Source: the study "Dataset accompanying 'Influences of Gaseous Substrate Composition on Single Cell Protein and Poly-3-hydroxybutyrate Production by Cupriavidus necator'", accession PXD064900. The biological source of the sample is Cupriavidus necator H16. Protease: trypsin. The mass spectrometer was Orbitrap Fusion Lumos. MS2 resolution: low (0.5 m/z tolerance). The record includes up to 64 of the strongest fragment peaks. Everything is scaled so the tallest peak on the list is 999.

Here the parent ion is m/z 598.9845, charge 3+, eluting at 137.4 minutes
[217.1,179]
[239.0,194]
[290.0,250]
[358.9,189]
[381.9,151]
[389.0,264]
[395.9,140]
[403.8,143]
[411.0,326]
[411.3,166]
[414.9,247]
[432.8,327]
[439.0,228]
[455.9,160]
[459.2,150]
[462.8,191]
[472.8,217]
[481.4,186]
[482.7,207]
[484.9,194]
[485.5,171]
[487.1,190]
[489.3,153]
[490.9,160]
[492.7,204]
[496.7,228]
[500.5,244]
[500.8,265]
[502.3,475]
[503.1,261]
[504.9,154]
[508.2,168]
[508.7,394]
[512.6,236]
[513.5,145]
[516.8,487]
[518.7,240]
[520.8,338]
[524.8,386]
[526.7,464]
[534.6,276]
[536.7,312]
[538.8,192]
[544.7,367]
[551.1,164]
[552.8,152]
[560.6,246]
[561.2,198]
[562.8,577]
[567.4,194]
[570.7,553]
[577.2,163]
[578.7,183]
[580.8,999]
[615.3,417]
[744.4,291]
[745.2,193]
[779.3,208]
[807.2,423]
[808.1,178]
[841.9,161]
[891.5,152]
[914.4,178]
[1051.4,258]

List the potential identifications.
AALDHADLPFELLVDR (99%)

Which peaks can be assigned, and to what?
290.0 = y2 | 389.0 = y3 | 502.3 = y4 | 508.2 = b5 | 526.7 = b10^2+ | 561.2 = b6-H2O | 615.3 = y5 | 744.4 = y6 | 807.2 = b8 | 808.1 = b8 isotope | 891.5 = y7 | 1051.4 = b10

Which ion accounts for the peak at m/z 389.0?
The signal at m/z 389.0 corresponds to y3, namely the last 3 residues (VDR), charge 1+.

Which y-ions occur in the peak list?
y2, y3, y4, y5, y6 and y7.